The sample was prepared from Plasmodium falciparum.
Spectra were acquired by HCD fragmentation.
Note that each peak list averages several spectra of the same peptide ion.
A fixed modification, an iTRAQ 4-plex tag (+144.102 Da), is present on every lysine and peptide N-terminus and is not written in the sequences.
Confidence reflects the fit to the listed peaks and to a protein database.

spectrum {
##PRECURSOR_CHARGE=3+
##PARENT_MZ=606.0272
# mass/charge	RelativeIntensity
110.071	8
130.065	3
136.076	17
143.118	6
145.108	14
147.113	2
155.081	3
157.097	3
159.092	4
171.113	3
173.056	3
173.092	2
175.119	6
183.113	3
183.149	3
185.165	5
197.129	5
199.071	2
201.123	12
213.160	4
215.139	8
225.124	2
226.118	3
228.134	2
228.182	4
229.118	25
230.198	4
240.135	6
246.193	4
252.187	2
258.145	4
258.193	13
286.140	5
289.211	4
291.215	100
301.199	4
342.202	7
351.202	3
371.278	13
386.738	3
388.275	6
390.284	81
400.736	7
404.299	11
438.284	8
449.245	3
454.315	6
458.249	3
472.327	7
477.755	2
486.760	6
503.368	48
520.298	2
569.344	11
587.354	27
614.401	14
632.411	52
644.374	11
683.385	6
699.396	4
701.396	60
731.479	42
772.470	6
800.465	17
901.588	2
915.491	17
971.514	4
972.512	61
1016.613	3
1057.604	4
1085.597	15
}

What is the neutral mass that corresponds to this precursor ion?
By the relation M = (m/z − 1.00728) × 3, M is 1815.060 Da.

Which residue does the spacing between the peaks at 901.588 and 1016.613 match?
With a residue mass of 115.027, aspartate (D) matches the gap of 115.025.

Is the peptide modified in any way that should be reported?
Nope.

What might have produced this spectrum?
LITDGGVDGIVEIVK
Reliability: 99%

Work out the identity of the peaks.
ion	m/z
y1	291.22
y2	390.28
b9	972.51
b6	701.40
y4	632.41
y3	503.37
y5	731.48
b4	587.35
internal VE	229.12
b8	915.49
b7	800.47
b10	1085.60
y4-H2O	614.40
whole tag	145.11
b2	371.28
b1	258.19
internal VE-CO	201.12
b5	644.37
b4-H2O	569.34
internal IT	215.14
internal IVE	342.20
b3	472.33
b3-H2O	454.32
a7	772.47
b6-H2O	683.39
internal GI-CO	143.12
internal IV-CO	185.17
internal IT-H2O	197.13
internal DGI	286.14
a1	230.20
a10	1057.60
internal IV	213.16
internal GV	157.10
y8	1016.61
internal DG	173.06
internal GI	171.11
y14^3	520.30
y7	901.59
y3^2	252.19